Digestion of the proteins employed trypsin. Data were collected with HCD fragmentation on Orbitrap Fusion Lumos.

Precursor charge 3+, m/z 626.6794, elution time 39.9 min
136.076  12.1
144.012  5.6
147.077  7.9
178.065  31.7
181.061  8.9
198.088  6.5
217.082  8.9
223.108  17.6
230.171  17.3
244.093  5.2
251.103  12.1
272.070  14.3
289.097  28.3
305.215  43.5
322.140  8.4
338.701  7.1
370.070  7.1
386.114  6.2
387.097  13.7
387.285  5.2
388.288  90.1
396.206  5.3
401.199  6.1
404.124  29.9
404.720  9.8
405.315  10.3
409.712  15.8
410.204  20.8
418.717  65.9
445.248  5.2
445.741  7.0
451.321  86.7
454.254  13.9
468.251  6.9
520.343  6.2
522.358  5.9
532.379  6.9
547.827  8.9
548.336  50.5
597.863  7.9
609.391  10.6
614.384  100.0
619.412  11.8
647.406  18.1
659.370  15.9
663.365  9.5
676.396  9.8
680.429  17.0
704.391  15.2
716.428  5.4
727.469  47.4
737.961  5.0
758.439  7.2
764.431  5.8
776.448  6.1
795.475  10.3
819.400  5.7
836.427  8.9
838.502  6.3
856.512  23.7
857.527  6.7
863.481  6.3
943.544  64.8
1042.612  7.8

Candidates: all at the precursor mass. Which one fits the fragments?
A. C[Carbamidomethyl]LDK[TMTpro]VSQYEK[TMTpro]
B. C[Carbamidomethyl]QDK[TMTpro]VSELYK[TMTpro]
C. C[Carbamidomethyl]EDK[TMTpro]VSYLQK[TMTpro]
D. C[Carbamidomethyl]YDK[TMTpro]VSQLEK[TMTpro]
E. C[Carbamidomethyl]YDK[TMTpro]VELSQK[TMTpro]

Option B, C[Carbamidomethyl]QDK[TMTpro]VSELYK[TMTpro]. Ion types: b and y; matched: 1 for A, 13 for B, 1 for C, 1 for D and 1 for E.

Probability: 99%
Ion assignments: 136.076 = Imm-Y, 217.082 = SE internal, 244.093 = QD internal, 272.070 = b2-NH3, 289.097 = b2, 305.215 = whole tag, 386.114 = b3-H2O, 387.097 = b3-NH3, 404.124 = b3, 409.712 = b4-H2O²⁺, 410.204 = b4-NH3²⁺, 418.717 = b4²⁺, 451.321 = y1, 468.251 = b5²⁺, 520.343 = DK[TMTpro]-CO internal, 532.379 = K[TMTpro]V internal, 548.336 = DK[TMTpro] internal, 614.384 = y2, 619.412 = K[TMTpro]VS internal, 647.406 = DK[TMTpro]V internal, 676.396 = QDK[TMTpro] internal, 727.469 = y3, 737.961 = y7²⁺, 795.475 = y8²⁺, 819.400 = b4-NH3, 836.427 = b4, 838.502 = y4-H2O, 856.512 = y4, 943.544 = y5, 1042.612 = y6